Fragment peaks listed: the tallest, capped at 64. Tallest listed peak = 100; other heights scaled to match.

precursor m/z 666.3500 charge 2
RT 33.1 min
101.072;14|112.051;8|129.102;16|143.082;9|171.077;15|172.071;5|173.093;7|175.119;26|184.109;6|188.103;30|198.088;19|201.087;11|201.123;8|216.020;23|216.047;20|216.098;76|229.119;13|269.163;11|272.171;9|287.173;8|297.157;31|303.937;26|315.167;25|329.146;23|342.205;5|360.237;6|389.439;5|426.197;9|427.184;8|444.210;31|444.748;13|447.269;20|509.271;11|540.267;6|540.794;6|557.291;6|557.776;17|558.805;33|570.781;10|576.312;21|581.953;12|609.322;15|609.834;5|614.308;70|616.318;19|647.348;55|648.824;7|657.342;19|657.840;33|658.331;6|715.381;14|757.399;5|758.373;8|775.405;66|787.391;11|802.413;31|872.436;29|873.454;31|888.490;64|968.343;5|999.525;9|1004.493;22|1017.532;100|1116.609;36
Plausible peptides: {"NTVELQAESGKR": "99%"}
Modifications: none
Chemical formula: C54H94N18O21
Theoretical neutral mass: 1330.6841 Da
Precursor error: +1.0 ppm
Intensity explained: 64%
Bond coverage: 10 of 11
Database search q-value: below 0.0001
Protein match: Protein phosphatase 1G (Ppm1g, Q61074)
Residues: 506-517
Organism: Mus musculus
Assignments:
101.072,imm Q
175.119,y1
188.103,a2
198.088,b2-H2O
201.123,int. TV
216.098,b2
229.119,int. VE
287.173,a3
297.157,b3-H2O
315.167,b3
342.205,int. VEL
360.237,y3
426.197,b4-H2O
427.184,b4-NH3
444.210,b4
444.748,y8^2+
447.269,y4
509.271,y9^2+
540.267,b5-NH3
557.291,b5
558.805,y10^2+
570.781,b11-NH3^2+
576.312,y5
609.322,y11^2+
647.348,y6
657.342,precursor-H2O^2+
657.840,precursor-NH3^2+
757.399,y7-H2O
758.373,y7-NH3
775.405,y7
888.490,y8
999.525,y9-H2O
1017.532,y9
1116.609,y10
Likely also present: AEQMASVQNAQR [z=2] - b2 201.087, b3 329.146, y5 616.318, y6 715.381, y7 802.413, y8 873.454, y9 1004.493

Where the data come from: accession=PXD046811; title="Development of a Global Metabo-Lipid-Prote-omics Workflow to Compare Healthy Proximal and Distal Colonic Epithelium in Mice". This one is from Mus musculus. Experimental condition: genotype: wild type; health: healthy. Digest: trypsin. Instrument and fragmentation method: Q Exactive HF-X, HCD.